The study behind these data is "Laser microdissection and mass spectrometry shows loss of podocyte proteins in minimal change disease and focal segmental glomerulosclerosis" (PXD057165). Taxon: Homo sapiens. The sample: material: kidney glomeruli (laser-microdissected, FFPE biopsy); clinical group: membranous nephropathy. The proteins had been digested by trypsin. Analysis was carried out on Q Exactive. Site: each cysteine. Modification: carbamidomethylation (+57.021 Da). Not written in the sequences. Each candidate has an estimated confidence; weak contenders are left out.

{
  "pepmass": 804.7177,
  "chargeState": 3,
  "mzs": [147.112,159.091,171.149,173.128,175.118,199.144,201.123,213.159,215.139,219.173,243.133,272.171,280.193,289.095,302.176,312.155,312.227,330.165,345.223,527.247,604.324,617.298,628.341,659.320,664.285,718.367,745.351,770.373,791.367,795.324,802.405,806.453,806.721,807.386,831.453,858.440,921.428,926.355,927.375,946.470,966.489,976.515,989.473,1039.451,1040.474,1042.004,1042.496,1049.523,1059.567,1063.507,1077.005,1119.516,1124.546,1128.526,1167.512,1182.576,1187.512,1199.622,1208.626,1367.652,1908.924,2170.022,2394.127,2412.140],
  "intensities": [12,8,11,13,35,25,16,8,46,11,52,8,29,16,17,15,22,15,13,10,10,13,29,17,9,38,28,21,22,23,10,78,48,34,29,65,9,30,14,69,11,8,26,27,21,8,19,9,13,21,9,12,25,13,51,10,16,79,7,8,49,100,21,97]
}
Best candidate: IESSSPTVVEGQTLDLNCVVAR, carrying a calcium ion in place of two protons (+37.947 Da) at an undetermined site (0.40)
Observed mass: 2411.131 Da
Peak labels: {"175.12": "y1", "345.22": "y3", "604.32": "y5", "718.37": "y6", "831.45": "y7", "946.47": "y8", "1059.57": "y9", "1908.92": "y17", "1042.00": "y19++", "2170.02": "y20", "243.13": "b2", "330.17": "b3", "989.47": "y18-H2O++", "1077.01": "y20-NH3++", "312.16": "b3-H2O", "215.14": "a2", "302.18": "a3", "2412.14": "precursor", "1042.50": "y19++ isotope"}